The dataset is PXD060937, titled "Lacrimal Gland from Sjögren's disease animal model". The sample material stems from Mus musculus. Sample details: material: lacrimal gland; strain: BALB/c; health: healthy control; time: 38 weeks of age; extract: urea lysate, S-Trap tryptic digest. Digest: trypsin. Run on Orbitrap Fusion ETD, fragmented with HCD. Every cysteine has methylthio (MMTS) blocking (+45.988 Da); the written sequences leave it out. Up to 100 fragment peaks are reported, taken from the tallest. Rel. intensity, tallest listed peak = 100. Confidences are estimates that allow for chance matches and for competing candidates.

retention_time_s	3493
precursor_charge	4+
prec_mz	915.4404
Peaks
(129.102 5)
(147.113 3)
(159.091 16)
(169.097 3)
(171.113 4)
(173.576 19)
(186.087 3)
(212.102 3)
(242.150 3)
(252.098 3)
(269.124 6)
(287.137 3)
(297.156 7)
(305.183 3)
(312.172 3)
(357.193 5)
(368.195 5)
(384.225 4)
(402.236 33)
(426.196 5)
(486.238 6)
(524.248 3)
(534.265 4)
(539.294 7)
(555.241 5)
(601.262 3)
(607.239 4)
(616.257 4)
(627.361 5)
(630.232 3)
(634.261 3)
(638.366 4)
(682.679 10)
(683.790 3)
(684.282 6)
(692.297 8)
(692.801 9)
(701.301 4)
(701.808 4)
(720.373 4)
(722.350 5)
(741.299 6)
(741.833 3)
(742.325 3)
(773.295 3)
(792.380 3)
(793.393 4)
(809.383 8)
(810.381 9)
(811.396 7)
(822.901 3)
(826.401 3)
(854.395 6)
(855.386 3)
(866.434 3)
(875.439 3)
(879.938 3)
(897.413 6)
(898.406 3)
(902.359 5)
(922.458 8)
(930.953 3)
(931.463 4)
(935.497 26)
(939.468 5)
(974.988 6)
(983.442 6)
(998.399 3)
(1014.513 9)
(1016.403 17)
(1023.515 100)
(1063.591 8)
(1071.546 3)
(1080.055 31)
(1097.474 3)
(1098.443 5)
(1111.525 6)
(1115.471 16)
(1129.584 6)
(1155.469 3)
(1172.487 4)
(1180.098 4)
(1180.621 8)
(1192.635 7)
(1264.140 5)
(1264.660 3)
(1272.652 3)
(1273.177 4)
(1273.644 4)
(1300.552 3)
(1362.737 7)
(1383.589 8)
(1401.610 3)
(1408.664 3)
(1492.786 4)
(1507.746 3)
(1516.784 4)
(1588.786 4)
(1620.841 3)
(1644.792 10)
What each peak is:
mz,ion
147.113,y1 +K
305.183,y3 +TG
402.236,y4 +P
539.294,y5 +H
638.366,y6 +V
935.497,y9 +PAE
1063.591,y10 +K
1192.635,y11 +E
1362.737,y13 +GI
1620.841,y15 +EE
875.439,y16^2 +E
939.468,y17^2 +Q
974.988,y18^2 +A
1023.515,y19^2 +P
682.679,y19^3
1080.055,y20^2 +I
720.373,y20^3
1129.584,y21^2 +V
1272.652,y24^2 +GQT
826.401,y31^4
171.113,b2 +VA
357.193,b3 +W
486.238,b4 +E
601.262,b5 +D
902.359,b8 +GDE
1016.403,b9 +N
1115.471,b10 +V
1172.487,b11 +G
1300.552,b12 +Q
1401.610,b13 +T
129.102,y1-18
384.225,y4-18
866.434,y16-18^2
930.953,y17-17^2
1014.513,y19-18^2
1071.546,y20-17^2
1264.140,y24-17^2
998.399,b9-18
1098.443,b10-17
1155.469,b11-17
1383.589,b13-18
169.097,internal PA
186.087,internal GQ
269.124,internal GQT-18
287.137,internal GQT
297.156,internal PAQ
534.265,internal PAEVH
555.241,internal PAQEE
684.282,internal PAQEEE
159.091,imm W
931.463,y17-17^2 M+1
Peptide: VAWEDGDENVGQTVIPAQEEEGIEKPAEVHPTGK (99%)
Modifications: none | Molecular formula: C158H244N42O58 | Monoisotopic mass: 3657.7435 Da | Precursor error: -3.0 ppm | Bond coverage: 25 of 33 | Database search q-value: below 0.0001 | Protein's organism: Mus musculus | Precursor neutral mass: 3657.732 Da